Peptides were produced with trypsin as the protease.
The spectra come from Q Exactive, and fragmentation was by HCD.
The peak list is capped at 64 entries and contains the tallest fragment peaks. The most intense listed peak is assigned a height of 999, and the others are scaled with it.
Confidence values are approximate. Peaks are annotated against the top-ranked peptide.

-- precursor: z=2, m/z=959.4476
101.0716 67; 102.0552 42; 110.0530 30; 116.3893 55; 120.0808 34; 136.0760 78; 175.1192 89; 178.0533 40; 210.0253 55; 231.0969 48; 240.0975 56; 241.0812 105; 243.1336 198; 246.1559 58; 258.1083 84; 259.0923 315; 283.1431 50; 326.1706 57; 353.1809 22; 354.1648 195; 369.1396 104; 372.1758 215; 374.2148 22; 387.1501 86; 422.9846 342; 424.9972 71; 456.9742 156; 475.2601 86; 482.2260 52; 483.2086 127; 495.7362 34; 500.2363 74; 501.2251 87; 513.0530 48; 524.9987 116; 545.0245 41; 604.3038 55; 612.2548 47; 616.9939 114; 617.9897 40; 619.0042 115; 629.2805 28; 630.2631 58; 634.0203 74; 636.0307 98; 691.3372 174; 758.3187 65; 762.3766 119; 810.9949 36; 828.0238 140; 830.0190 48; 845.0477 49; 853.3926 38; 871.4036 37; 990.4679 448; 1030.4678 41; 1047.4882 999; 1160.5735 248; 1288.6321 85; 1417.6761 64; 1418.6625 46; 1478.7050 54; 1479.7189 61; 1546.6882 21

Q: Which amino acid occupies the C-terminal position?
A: Arginine, R.

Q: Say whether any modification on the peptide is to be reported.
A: No, there is none to report.

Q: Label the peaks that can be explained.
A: 1047.49 -> y10, 990.47 -> y9, 259.09 -> b2, 1160.57 -> y11, 372.18 -> b3, 243.13 -> internal EL, 354.16 -> b3-H2O, 691.34 -> y6, 483.21 -> b4-H2O, 762.38 -> y7, 241.08 -> b2-H2O, 369.14 -> internal EEQ-H2O, 175.12 -> y1, 501.23 -> b4, 475.26 -> y4, 387.15 -> internal EEQ, 1288.63 -> y12, 258.11 -> internal EQ, 500.24 -> internal LEEQ, 101.07 -> imm(Q), 758.32 -> b6, 1417.68 -> y13, 246.16 -> y2, 630.26 -> b5, 240.10 -> internal EQ-H2O, 604.30 -> y5, 231.10 -> a2, 612.25 -> b5-H2O, 102.06 -> a1, 1030.47 -> y10-NH3, 853.39 -> b7-H2O, 871.40 -> b7, 495.74 -> y9^2+, 374.21 -> y3

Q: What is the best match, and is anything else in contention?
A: EELEEQLGPMASETQAR
P(correct): 0.99
Close rivals: none

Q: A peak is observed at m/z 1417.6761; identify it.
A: The identity of the m/z 1417.6761 peak is y13: the last 13 residues (EQLGPMASETQAR), charge 1+.

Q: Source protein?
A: Apolipoprotein E (NOP53, A0ABI7Y5R7), residues 307 to 323.

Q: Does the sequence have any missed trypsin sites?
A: No missed cleavages.